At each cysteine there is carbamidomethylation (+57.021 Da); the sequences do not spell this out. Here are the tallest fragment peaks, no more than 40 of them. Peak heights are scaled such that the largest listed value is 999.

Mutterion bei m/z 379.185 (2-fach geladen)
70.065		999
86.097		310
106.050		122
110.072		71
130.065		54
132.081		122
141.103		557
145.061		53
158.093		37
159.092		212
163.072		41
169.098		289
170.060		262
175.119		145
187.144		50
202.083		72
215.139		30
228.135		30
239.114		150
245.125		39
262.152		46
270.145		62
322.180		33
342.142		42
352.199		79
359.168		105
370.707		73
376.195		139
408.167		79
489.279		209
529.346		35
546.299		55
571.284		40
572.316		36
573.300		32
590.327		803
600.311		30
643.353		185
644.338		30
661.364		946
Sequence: WTHLGGS (55%)
Neutral mass: 756.355 Da
Peak labels: 86.097 [imm. L/I], 106.050 [y1], 110.072 [imm. H], 145.061 [y2-H2O], 159.092 [imm. W], 163.072 [y2], 202.083 [y3-H2O], 571.284 [y6]

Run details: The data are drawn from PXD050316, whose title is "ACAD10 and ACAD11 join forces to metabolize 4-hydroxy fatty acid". Sample species: Homo sapiens. For digestion, trypsin was used. Peptides were fragmented with HCD and the spectra were recorded on Orbitrap Fusion Lumos.